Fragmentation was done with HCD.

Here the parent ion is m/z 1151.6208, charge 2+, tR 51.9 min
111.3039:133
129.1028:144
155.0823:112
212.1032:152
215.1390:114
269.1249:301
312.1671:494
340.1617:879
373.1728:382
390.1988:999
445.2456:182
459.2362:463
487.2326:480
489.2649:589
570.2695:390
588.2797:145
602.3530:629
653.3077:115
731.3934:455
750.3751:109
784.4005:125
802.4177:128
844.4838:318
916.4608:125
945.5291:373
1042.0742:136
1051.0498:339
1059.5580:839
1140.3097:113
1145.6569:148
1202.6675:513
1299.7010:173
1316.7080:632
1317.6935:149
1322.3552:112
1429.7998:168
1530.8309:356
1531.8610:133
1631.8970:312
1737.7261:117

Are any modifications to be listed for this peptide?
Nope.

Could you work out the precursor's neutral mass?
Subtract 1.00728 from the m/z and multiply the result by 2: 2301.227 Da.

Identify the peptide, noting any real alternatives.
1. IAPGGGAFTTLNGSLTLELVNEK, 0.99

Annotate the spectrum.
390.1988 (y3); 340.1617 (int. PGGGA); 1059.5580 (y21++); 1316.7080 (y12); 602.3530 (y5); 489.2649 (y4); 1202.6675 (y11); 487.2326 (int. PGGGAF); 731.3934 (y6); 373.1728 (y3-NH3); 945.5291 (y8); 1530.8309 (y14); 1051.0498 (y21-NH3++); 844.4838 (y7); 1631.8970 (y15); 269.1249 (int. PGGG); 1299.7010 (y12-NH3); 1429.7998 (y13); 212.1032 (int. PGG); 1145.6569 (y10); 129.1028 (y1-H2O); 215.1390 (int. TL); 155.0823 (int. PG)

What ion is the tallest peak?
At m/z 390.1988 the ion is y3, which denotes the last 3 residues (NEK), charge 1+.

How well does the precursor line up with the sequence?
m/z calculated: 1151.6181. Resulting error: +2.4 ppm.

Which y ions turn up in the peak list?
y3, y4, y5, y6, y7, y8, y10, y11, y12, y13, y14, y15 and y21.

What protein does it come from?
E3 ubiquitin-protein ligase RING1 (RING1, Q06587), residues 365 to 387.